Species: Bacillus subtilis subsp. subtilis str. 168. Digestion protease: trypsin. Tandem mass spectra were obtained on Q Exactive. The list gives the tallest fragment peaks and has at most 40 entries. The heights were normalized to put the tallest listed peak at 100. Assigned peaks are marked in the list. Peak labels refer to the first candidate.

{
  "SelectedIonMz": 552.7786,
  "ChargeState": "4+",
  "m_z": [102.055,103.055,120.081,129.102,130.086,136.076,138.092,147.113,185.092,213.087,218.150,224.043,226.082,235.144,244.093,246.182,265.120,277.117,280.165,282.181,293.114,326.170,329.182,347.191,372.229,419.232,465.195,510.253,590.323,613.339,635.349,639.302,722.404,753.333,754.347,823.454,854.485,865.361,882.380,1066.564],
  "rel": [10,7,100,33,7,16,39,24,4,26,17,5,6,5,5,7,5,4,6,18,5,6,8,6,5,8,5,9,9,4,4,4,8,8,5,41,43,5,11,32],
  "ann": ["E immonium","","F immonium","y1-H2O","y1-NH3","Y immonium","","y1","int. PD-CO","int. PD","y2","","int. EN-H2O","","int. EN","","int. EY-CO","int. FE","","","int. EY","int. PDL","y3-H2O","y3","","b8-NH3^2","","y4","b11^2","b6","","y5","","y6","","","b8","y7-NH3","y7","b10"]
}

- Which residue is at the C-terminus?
  K, that is, lysine.

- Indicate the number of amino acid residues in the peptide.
  The peptide is 19 residues long.

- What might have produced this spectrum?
  KGVRGDIQPDLFENEYEAK (prob. 0.99)

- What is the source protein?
  Glycine--tRNA ligase beta subunit (glyS, P54381), residues 583 to 601.

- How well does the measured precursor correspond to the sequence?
  Taking 552.7787 as the calculated m/z, the error equals -0.3 ppm.